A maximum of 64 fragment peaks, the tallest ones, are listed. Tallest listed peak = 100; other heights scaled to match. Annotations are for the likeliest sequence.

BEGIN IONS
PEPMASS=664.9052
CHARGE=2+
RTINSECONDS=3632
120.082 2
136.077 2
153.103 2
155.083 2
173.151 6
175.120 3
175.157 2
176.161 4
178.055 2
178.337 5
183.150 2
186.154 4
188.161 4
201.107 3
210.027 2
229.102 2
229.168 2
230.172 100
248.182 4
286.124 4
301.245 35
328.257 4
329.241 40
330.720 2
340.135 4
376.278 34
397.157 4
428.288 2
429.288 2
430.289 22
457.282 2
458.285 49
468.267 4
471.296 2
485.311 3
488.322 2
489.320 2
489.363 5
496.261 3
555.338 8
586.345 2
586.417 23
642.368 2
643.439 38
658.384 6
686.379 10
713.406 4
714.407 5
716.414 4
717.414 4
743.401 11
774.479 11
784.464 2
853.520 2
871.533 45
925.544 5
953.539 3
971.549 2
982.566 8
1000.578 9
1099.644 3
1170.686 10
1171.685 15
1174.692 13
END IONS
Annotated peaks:
tag ion	230.172
b2	458.285
y6	871.533
b1	329.241
y4	643.439
a1	301.245
y1	376.278
y3	586.417
a2	430.289
y5	774.479
b5	743.401
b4	686.379
y7	1000.578
y7-H2O	982.566
b3	555.338
a4	658.384
a7	925.544
y2	489.363
internal-PMG	286.124
b7	953.539
internal-PM-CO	201.107
internal-PMGPL	496.261
internal-GP	155.083
internal-PM	229.102
Interpretation: [TMT6plex]-VEPMGPLK[TMT6plex] [firm]
Precursor error: +1.4 ppm; Intensity explained: 76%; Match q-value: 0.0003; Neutral mass: 1327.796 Da

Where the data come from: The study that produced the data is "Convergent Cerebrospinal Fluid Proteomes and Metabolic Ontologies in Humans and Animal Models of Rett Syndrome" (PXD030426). Organisms in this study: Homo sapiens and Rattus norvegicus. Peptides were generated by digestion with trypsin. The fragmentation method was HCD, and the measurements were made on Orbitrap Fusion Lumos.